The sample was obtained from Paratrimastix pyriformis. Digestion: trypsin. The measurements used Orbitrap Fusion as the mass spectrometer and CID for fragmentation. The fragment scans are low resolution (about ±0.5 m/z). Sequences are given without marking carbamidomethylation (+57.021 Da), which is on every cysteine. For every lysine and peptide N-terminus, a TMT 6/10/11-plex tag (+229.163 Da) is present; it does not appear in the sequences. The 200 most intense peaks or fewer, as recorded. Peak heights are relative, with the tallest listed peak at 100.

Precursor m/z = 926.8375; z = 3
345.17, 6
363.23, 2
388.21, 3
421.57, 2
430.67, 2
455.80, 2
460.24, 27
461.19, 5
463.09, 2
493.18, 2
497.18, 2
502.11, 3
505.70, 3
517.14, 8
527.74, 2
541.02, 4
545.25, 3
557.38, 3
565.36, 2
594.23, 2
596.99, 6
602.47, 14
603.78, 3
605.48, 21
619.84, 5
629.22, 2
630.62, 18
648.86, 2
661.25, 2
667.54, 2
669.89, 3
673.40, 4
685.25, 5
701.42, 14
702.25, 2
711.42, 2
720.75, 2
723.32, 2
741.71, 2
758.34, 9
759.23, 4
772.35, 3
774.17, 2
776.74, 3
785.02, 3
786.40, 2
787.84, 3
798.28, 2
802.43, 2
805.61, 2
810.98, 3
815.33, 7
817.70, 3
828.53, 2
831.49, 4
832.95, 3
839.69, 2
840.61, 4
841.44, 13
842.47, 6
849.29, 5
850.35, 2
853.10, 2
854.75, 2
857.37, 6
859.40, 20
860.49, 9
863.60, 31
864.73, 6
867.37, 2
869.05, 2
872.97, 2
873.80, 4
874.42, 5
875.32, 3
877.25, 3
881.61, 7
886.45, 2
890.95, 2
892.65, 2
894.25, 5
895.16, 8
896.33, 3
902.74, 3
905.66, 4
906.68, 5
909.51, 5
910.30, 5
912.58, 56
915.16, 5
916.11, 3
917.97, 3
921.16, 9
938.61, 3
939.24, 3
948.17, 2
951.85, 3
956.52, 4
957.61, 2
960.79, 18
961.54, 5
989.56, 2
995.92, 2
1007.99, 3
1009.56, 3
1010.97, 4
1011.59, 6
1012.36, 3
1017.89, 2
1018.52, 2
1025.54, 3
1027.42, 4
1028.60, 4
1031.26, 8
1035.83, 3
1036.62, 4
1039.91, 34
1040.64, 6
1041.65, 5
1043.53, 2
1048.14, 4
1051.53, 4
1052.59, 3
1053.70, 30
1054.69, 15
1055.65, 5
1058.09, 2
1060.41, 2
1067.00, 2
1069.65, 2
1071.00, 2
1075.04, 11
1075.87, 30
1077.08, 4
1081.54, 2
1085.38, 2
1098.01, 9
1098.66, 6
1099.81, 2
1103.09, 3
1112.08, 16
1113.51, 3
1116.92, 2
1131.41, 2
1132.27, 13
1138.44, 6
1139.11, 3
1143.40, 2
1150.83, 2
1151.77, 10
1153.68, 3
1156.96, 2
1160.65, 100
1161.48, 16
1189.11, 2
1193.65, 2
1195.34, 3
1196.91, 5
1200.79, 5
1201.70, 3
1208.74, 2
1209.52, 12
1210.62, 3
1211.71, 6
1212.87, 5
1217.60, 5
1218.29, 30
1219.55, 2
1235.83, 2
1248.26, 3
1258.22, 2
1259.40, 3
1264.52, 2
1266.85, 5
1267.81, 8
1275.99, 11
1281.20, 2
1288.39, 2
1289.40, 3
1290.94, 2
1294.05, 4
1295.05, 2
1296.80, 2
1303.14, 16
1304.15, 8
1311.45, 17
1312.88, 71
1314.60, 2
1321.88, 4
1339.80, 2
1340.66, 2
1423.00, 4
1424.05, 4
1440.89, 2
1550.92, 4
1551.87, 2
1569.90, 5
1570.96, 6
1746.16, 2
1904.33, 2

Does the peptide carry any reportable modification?
No.

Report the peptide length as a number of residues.
26 residues.

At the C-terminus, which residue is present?
Arginine (R).

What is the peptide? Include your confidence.
DDGLAGTPAALQTERPVTAGAPTLAR (high)

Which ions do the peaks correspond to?
- 345.17: b1
- 460.24: y4 or b2
- 517.14: b3
- 557.38: y5
- 602.47: y18-H2O³⁺ or a4
- 605.48: y12²⁺
- 701.42: b5
- 702.25: b5 isotope
- 758.34: b6
- 759.23: b6 isotope
- 841.44: b7-H2O or y16²⁺
- 859.40: b7
- 860.49: b7 isotope
- 863.60: b15²⁺
- 921.16: parent-H2O³⁺
- 960.79: y19²⁺
- 1039.91: y21²⁺
- 1053.70: y11
- 1054.69: y11 isotope
- 1075.04: y22²⁺
- 1098.66: b10
- 1099.81: b10 isotope
- 1112.08: b21²⁺
- 1209.52: y12 or y25-NH3²⁺
- 1211.71: b11
- 1212.87: b11 isotope
- 1303.14: b25²⁺
- 1569.90: b14

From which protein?
Microtubule-associated protein (PAPYR_2666, A0ABQ8UT06), residues 1296 to 1321.

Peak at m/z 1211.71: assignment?
That's b11 at m/z 1211.71, in other words the first 11 residues (DDGLAGTPAAL), charge 1+.